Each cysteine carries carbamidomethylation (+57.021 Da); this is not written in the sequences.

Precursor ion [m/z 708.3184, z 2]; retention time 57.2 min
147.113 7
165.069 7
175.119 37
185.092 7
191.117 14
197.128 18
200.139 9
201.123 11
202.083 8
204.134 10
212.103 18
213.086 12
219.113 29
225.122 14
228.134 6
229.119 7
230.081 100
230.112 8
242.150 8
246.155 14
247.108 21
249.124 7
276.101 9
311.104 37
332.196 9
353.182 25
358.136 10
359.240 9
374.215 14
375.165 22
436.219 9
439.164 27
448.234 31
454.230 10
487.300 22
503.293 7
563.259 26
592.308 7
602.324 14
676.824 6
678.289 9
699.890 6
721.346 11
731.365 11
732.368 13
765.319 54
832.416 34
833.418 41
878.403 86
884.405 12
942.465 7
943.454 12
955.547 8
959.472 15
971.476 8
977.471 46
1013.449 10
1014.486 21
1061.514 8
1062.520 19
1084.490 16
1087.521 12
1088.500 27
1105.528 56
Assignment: YM(+15.99)QVLSDDLCR (99%)
Modified residues: oxidation on M2 | Monoisotopic mass: 1414.6221 Da | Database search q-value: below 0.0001 | Protein match: Formyltetrahydrofolate deformylase (purU, Q1LL61) | Residues: 176-186 | Protein's organism: Cupriavidus metallidurans | Precursor neutral mass: 1414.622 Da | Order taken from the database: Y1-M2, L9-C10
Fragment annotation:
m/z 175.119: y1
m/z 247.108: b2-64
m/z 311.104: b2
m/z 375.165: b3-64
m/z 439.164: b3
m/z 448.234: y3
m/z 563.259: y4
m/z 678.289: y5
m/z 765.319: y6
m/z 878.403: y7
m/z 977.471: y8
m/z 1087.521: y9-18
m/z 1088.500: y9-17
m/z 1105.528: y9

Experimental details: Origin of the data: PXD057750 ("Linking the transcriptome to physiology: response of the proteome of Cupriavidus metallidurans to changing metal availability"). Organism: Cupriavidus metallidurans CH34. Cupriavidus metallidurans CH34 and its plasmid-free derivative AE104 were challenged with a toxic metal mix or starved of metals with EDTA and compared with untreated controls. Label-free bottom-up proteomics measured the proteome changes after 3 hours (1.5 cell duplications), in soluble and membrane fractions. Conditions of this sample: medium: Tris-buffered mineral salt medium with sodium gluconate. Enzyme: trypsin. Spectra were acquired by HCD fragmentation; the instrument was Orbitrap Exploris 480.